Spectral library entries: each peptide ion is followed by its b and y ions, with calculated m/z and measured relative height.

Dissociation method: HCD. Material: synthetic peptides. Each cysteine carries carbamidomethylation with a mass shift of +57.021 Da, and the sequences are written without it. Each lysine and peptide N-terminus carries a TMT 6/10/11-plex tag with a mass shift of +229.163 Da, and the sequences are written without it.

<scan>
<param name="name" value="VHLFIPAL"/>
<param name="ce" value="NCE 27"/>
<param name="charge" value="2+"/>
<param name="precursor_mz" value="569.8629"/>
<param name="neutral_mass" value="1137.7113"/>
<data>
  <peak MZ="132.102" I="1" annotation="y1"/>
  <peak MZ="203.139" I="2" annotation="y2"/>
  <peak MZ="300.192" I="100" annotation="y3"/>
  <peak MZ="329.239" I="1" annotation="b1"/>
  <peak MZ="363.729" I="24" annotation="b4++"/>
  <peak MZ="413.276" I="7" annotation="y4"/>
  <peak MZ="420.271" I="24" annotation="b5++"/>
  <peak MZ="466.298" I="4" annotation="b2"/>
  <peak MZ="468.797" I="8" annotation="b6++"/>
  <peak MZ="504.316" I="9" annotation="b7++"/>
  <peak MZ="579.382" I="7" annotation="b3"/>
  <peak MZ="726.450" I="29" annotation="b4"/>
  <peak MZ="839.534" I="89" annotation="b5"/>
</data>
</scan>

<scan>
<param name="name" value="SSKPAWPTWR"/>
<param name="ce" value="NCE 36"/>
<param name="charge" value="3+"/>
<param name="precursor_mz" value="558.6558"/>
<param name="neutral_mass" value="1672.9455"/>
<data>
  <peak MZ="175.119" I="34" annotation="y1"/>
  <peak MZ="317.202" I="4" annotation="b1"/>
  <peak MZ="361.198" I="3" annotation="y2"/>
  <peak MZ="381.250" I="15" annotation="b3++"/>
  <peak MZ="404.234" I="3" annotation="b2"/>
  <peak MZ="462.246" I="2" annotation="y3"/>
  <peak MZ="465.295" I="25" annotation="b5++"/>
  <peak MZ="558.334" I="100" annotation="b6++"/>
  <peak MZ="606.861" I="3" annotation="b7++"/>
  <peak MZ="635.867" I="8" annotation="y8++"/>
  <peak MZ="657.385" I="22" annotation="b8++"/>
  <peak MZ="679.383" I="6" annotation="y9++"/>
  <peak MZ="745.378" I="4" annotation="y5"/>
  <peak MZ="750.424" I="9" annotation="b9++"/>
  <peak MZ="816.415" I="2" annotation="y6"/>
  <peak MZ="913.468" I="21" annotation="y7"/>
  <peak MZ="1115.661" I="3" annotation="b6"/>
</data>
</scan>

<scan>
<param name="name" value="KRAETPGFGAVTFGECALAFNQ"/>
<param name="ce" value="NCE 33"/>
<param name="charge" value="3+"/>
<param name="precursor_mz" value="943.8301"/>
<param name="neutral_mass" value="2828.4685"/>
<data>
  <peak MZ="147.076" I="39" annotation="y1"/>
  <peak MZ="261.119" I="69" annotation="y2"/>
  <peak MZ="372.268" I="1" annotation="b2++"/>
  <peak MZ="408.188" I="24" annotation="y3"/>
  <peak MZ="472.308" I="6" annotation="b4++"/>
  <peak MZ="479.225" I="11" annotation="y4"/>
  <peak MZ="522.832" I="7" annotation="b5++"/>
  <peak MZ="587.428" I="4" annotation="b1"/>
  <peak MZ="599.869" I="6" annotation="b7++"/>
  <peak MZ="673.403" I="14" annotation="b8++"/>
  <peak MZ="701.914" I="14" annotation="b9++"/>
  <peak MZ="737.433" I="59" annotation="b10++"/>
  <peak MZ="786.967" I="96" annotation="b11++"/>
  <peak MZ="837.491" I="69" annotation="b12++"/>
  <peak MZ="911.025" I="38" annotation="b13++"/>
  <peak MZ="939.536" I="27" annotation="b14++"/>
  <peak MZ="1004.057" I="65" annotation="b15++"/>
  <peak MZ="1044.657" I="6" annotation="b5"/>
  <peak MZ="1084.072" I="37" annotation="b16++"/>
  <peak MZ="1119.591" I="100" annotation="b17++"/>
  <peak MZ="1176.133" I="59" annotation="b18++"/>
  <peak MZ="1211.651" I="57" annotation="b19++"/>
  <peak MZ="1285.186" I="9" annotation="b20++"/>
  <peak MZ="1342.207" I="4" annotation="b21++"/>
  <peak MZ="1345.799" I="2" annotation="b8"/>
  <peak MZ="1572.926" I="2" annotation="b11"/>
  <peak MZ="1673.974" I="2" annotation="b12"/>
</data>
</scan>

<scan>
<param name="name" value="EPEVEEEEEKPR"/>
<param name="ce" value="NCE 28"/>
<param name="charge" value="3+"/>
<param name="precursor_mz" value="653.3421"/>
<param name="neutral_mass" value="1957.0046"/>
<data>
  <peak MZ="175.119" I="11" annotation="y1"/>
  <peak MZ="272.172" I="31" annotation="y2"/>
  <peak MZ="315.218" I="62" annotation="y3++"/>
  <peak MZ="359.213" I="100" annotation="b1"/>
  <peak MZ="379.740" I="39" annotation="y4++"/>
  <peak MZ="444.261" I="38" annotation="y5++"/>
  <peak MZ="456.266" I="2" annotation="b2"/>
  <peak MZ="508.782" I="46" annotation="y6++"/>
  <peak MZ="573.304" I="36" annotation="y7++"/>
  <peak MZ="585.308" I="27" annotation="b3"/>
  <peak MZ="629.430" I="5" annotation="y3"/>
  <peak MZ="637.825" I="6" annotation="y8++"/>
  <peak MZ="684.377" I="20" annotation="b4"/>
  <peak MZ="687.359" I="22" annotation="y9++"/>
  <peak MZ="758.472" I="4" annotation="y4"/>
  <peak MZ="800.407" I="54" annotation="y11++"/>
  <peak MZ="813.419" I="19" annotation="b5"/>
  <peak MZ="843.927" I="18" annotation="b10++"/>
  <peak MZ="887.515" I="4" annotation="y5"/>
  <peak MZ="892.454" I="6" annotation="b11++"/>
  <peak MZ="942.462" I="15" annotation="b6"/>
  <peak MZ="1071.504" I="9" annotation="b7"/>
  <peak MZ="1200.547" I="5" annotation="b8"/>
  <peak MZ="1329.589" I="4" annotation="b9"/>
</data>
</scan>

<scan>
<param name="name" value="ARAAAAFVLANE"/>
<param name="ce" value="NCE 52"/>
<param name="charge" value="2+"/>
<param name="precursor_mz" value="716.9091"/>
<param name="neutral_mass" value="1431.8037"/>
<data>
  <peak MZ="148.060" I="12" annotation="y1"/>
  <peak MZ="262.103" I="7" annotation="y2"/>
  <peak MZ="301.207" I="19" annotation="b1"/>
  <peak MZ="371.232" I="54" annotation="b6++"/>
  <peak MZ="444.766" I="32" annotation="b7++"/>
  <peak MZ="457.308" I="20" annotation="b2"/>
  <peak MZ="494.301" I="5" annotation="b8++"/>
  <peak MZ="528.346" I="8" annotation="b3"/>
  <peak MZ="586.361" I="1" annotation="b10++"/>
  <peak MZ="599.383" I="16" annotation="b4"/>
  <peak MZ="670.420" I="55" annotation="b5"/>
  <peak MZ="741.457" I="100" annotation="b6"/>
  <peak MZ="888.525" I="57" annotation="b7"/>
  <peak MZ="987.594" I="5" annotation="b8"/>
</data>
</scan>

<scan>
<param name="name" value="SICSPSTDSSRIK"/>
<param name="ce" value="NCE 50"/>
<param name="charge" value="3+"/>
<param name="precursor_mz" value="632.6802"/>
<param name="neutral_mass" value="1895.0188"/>
<data>
  <peak MZ="317.202" I="100" annotation="b1"/>
  <peak MZ="323.234" I="2" annotation="y3++"/>
  <peak MZ="366.750" I="3" annotation="y4++"/>
  <peak MZ="376.276" I="74" annotation="y1"/>
  <peak MZ="410.266" I="20" annotation="y5++"/>
  <peak MZ="430.286" I="51" annotation="b2"/>
  <peak MZ="489.360" I="43" annotation="y2"/>
  <peak MZ="590.317" I="54" annotation="b3"/>
  <peak MZ="610.346" I="5" annotation="y9++"/>
  <peak MZ="677.349" I="41" annotation="b4"/>
  <peak MZ="732.493" I="2" annotation="y4"/>
  <peak MZ="819.525" I="18" annotation="y5"/>
  <peak MZ="861.434" I="7" annotation="b6"/>
  <peak MZ="1035.600" I="3" annotation="y7"/>
  <peak MZ="1077.508" I="4" annotation="b8"/>
  <peak MZ="1122.632" I="4" annotation="y8"/>
  <peak MZ="1219.684" I="9" annotation="y9"/>
  <peak MZ="1306.716" I="4" annotation="y10"/>
</data>
</scan>

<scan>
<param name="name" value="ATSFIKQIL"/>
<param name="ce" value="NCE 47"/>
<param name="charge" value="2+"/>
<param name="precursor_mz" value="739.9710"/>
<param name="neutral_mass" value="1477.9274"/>
<data>
  <peak MZ="132.102" I="4" annotation="y1"/>
  <peak MZ="245.186" I="1" annotation="y2"/>
  <peak MZ="301.207" I="100" annotation="b1"/>
  <peak MZ="402.255" I="55" annotation="b2"/>
  <peak MZ="489.287" I="99" annotation="b3"/>
  <peak MZ="539.347" I="2" annotation="y7++"/>
  <peak MZ="553.852" I="26" annotation="b6++"/>
  <peak MZ="617.882" I="9" annotation="b7++"/>
  <peak MZ="636.355" I="89" annotation="b4"/>
  <peak MZ="730.502" I="19" annotation="y4"/>
  <peak MZ="749.440" I="35" annotation="b5"/>
  <peak MZ="843.586" I="5" annotation="y5"/>
  <peak MZ="990.655" I="2" annotation="y6"/>
  <peak MZ="1178.735" I="1" annotation="y8"/>
</data>
</scan>

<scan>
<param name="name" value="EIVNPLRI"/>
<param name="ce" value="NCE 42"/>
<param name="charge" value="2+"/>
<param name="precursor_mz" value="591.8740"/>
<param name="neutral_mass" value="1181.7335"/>
<data>
  <peak MZ="132.102" I="2" annotation="y1"/>
  <peak MZ="288.203" I="7" annotation="y2"/>
  <peak MZ="359.213" I="43" annotation="b1"/>
  <peak MZ="472.297" I="46" annotation="b2"/>
  <peak MZ="498.340" I="12" annotation="y4"/>
  <peak MZ="526.327" I="9" annotation="b7++"/>
  <peak MZ="571.365" I="47" annotation="b3"/>
  <peak MZ="612.383" I="6" annotation="y5"/>
  <peak MZ="685.408" I="100" annotation="b4"/>
  <peak MZ="711.451" I="21" annotation="y6"/>
  <peak MZ="782.461" I="4" annotation="b5"/>
  <peak MZ="824.535" I="15" annotation="y7"/>
  <peak MZ="895.545" I="8" annotation="b6"/>
</data>
</scan>

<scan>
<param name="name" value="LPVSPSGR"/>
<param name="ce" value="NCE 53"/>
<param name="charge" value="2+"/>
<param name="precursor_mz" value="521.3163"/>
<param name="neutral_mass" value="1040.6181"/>
<data>
  <peak MZ="175.119" I="72" annotation="y1"/>
  <peak MZ="232.140" I="15" annotation="y2"/>
  <peak MZ="319.172" I="5" annotation="y3"/>
  <peak MZ="343.254" I="100" annotation="b1"/>
  <peak MZ="416.225" I="26" annotation="y4"/>
  <peak MZ="440.307" I="13" annotation="b2"/>
  <peak MZ="503.257" I="16" annotation="y5"/>
  <peak MZ="539.375" I="14" annotation="b3"/>
  <peak MZ="602.326" I="6" annotation="y6"/>
  <peak MZ="626.407" I="6" annotation="b4"/>
  <peak MZ="699.378" I="20" annotation="y7"/>
</data>
</scan>

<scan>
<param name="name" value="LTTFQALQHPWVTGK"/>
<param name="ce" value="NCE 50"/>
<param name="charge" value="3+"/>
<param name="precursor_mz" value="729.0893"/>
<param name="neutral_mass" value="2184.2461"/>
<data>
  <peak MZ="343.254" I="49" annotation="b1"/>
  <peak MZ="376.276" I="20" annotation="y1"/>
  <peak MZ="433.297" I="36" annotation="y2"/>
  <peak MZ="444.302" I="48" annotation="b2"/>
  <peak MZ="534.345" I="63" annotation="y3"/>
  <peak MZ="545.350" I="100" annotation="b3"/>
  <peak MZ="633.413" I="29" annotation="y4"/>
  <peak MZ="692.418" I="60" annotation="b4"/>
  <peak MZ="819.493" I="12" annotation="y5"/>
  <peak MZ="820.477" I="86" annotation="b5"/>
  <peak MZ="891.514" I="38" annotation="b6"/>
  <peak MZ="916.545" I="7" annotation="y6"/>
  <peak MZ="1004.598" I="6" annotation="b7"/>
  <peak MZ="1132.656" I="1" annotation="b8"/>
</data>
</scan>